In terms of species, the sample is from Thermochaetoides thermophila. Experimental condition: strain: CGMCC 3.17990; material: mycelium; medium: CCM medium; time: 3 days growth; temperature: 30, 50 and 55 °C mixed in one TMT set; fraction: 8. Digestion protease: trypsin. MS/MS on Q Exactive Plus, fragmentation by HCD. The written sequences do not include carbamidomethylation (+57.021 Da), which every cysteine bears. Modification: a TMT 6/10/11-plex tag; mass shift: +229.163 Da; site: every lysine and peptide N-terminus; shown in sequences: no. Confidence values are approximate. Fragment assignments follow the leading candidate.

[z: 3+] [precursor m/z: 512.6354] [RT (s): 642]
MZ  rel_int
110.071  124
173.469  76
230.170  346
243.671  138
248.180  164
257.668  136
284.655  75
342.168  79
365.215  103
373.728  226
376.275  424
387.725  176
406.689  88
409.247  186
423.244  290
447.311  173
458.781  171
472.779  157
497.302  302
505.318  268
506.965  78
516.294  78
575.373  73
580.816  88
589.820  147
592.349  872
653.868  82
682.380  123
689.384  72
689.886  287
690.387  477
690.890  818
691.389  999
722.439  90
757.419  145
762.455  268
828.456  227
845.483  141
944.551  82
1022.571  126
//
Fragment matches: 376.275 y1 +K | 505.318 y2 +E | 592.349 y3 +S | 762.455 y5 +AV | 1022.571 y7 +PY | 257.668 b2^2+ +RQ | 387.725 b4^2+ +PY | 845.483 b5 +A | 423.244 b5^2+ | 944.551 b6 +V | 472.779 b6^2+ | 516.294 b7^2+ +S | 580.816 b8^2+ +E | 497.302 b2-17 | 757.419 b4-17 | 828.456 b5-17 | 506.965 precursor-17^3+ | 230.170 whole tag
Leading candidate: RQPYAVSEK
Estimated probability: 99%
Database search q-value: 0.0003
From protein: 60S ribosomal protein L4-like protein (CTHT_0061540, G0SFC3)
Residues: 48-56
Taxon: Chaetomium thermophilum
Neutral mass: 1534.884 Da
Order taken from the database: R1-Q2, P3-Y4